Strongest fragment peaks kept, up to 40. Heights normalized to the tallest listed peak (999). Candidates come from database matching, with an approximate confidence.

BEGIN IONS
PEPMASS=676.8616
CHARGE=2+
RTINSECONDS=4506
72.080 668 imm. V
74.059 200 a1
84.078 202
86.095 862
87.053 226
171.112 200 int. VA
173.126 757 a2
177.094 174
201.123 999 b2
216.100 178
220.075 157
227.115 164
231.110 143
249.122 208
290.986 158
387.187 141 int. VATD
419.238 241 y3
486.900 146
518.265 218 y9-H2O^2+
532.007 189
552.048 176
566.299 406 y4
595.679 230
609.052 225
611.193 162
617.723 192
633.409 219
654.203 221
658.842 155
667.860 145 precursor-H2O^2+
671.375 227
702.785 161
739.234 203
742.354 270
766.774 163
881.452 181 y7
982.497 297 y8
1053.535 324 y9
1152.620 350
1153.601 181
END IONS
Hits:
  TVVATDTVFPFR	high, 99%
Chemical formula: C63H97N15O18
Calculated mass: 1351.7136 Da
Intensity explained: 45%
From protein: Membrane-associated 30 kDa protein (L484_005578, W9REV4)
Residues: 420-431

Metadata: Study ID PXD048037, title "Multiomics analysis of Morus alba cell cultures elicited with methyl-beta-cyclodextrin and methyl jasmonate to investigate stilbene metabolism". In terms of species, the sample is from Morus alba. Morus alba cell suspension cultures were elicited with methyl-beta-cyclodextrin plus methyl jasmonate to study stilbene biosynthesis. Elicited and control cultures were sampled over a time course, and label-free proteomics was run at 24, 48 and 72 hours alongside RNA-seq used to reannotate the genome. Conditions of this sample: material: suspension culture cells; extract: total protein, phenol extraction, tryptic digest. For digestion, trypsin was used. The instrument was 6550 iFunnel Q-TOF LC/MS, and the fragmentation method was CID.